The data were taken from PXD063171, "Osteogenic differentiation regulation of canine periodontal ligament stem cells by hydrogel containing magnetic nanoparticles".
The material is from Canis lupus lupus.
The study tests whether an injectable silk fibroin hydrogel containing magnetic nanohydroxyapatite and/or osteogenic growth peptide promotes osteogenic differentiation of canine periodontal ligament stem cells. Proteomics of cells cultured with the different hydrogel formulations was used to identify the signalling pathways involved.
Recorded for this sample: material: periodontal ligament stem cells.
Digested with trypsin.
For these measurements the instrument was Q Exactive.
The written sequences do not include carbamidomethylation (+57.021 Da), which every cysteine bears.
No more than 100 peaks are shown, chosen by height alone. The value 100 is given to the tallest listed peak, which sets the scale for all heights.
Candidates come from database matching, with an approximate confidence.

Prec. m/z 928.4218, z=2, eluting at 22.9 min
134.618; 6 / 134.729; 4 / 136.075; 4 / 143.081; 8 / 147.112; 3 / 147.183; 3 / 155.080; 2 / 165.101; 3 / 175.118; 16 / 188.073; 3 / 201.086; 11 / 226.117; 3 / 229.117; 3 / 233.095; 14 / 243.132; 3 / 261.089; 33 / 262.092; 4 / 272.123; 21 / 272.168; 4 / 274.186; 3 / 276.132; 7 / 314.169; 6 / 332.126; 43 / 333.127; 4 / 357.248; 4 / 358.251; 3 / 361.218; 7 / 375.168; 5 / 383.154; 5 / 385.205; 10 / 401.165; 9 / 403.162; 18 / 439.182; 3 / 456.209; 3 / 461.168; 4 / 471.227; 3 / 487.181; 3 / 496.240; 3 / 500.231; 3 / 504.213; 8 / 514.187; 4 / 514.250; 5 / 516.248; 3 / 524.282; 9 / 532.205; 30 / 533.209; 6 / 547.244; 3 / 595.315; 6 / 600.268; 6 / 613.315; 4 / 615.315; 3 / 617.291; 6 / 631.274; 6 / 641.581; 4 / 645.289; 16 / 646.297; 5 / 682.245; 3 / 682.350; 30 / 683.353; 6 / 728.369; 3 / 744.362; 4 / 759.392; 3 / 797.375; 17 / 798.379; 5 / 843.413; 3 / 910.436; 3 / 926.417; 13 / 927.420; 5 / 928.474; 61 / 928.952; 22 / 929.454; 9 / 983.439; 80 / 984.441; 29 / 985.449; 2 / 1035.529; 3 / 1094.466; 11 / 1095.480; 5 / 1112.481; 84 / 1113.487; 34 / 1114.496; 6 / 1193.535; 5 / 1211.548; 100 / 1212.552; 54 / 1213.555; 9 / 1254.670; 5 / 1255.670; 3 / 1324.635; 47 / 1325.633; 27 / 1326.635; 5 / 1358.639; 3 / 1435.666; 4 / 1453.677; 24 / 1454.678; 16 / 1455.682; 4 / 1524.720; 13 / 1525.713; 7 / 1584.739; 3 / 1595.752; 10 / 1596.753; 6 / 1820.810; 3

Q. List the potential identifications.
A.
* MEAAEIVEGEDSAYSVR (confidence 99%)

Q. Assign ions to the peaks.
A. 136.075 Y immonium | 143.081 internal AA | 175.118 y1 | 201.086 internal EA | 229.117 internal VE | 233.095 a2 | 243.132 internal EI | 261.089 b2 | 262.092 b2 13C | 272.123 internal EAA | 274.186 y2 | 314.169 internal AEI | 332.126 b3 | 333.127 b3 13C | 361.218 y3 | 375.168 a4 | 385.205 internal AAEI | 401.165 internal EAAE | 403.162 b4 | 504.213 a5 | 524.282 y4 | 532.205 b5 | 533.209 b5 13C | 595.315 y5 | 617.291 a6 | 645.289 b6 | 646.297 b6 13C | 682.350 y6 | 683.353 y6 13C | 744.362 b7 | 797.375 y7 | 798.379 y7 13C | 926.417 y8 | 927.420 y8 13C | 983.439 y9 | 984.441 y9 13C | 985.449 y9 13C2 | 1094.466 y10-H2O | 1112.481 y10 | 1113.487 y10 13C | 1114.496 y10 13C2 | 1193.535 y11-H2O | 1211.548 y11 | 1212.552 y11 13C | 1213.555 y11 13C2 | 1324.635 y12 | 1325.633 y12 13C | 1326.635 y12 13C2 | 1435.666 y13-H2O | 1453.677 y13 | 1454.678 y13 13C | 1455.682 y13 13C2 | 1524.720 y14 | 1525.713 y14 13C | 1595.752 y15 | 1596.753 y15 13C

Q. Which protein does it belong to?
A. Filamin C (FLNC, A0A8C0SKS1), residues 2256 to 2272.

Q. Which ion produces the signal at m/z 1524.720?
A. The ion y14 gives the peak at m/z 1524.720; it corresponds to the last 14 residues (AEIVEGEDSAYSVR), charge 1+.

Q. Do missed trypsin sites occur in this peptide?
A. No, none.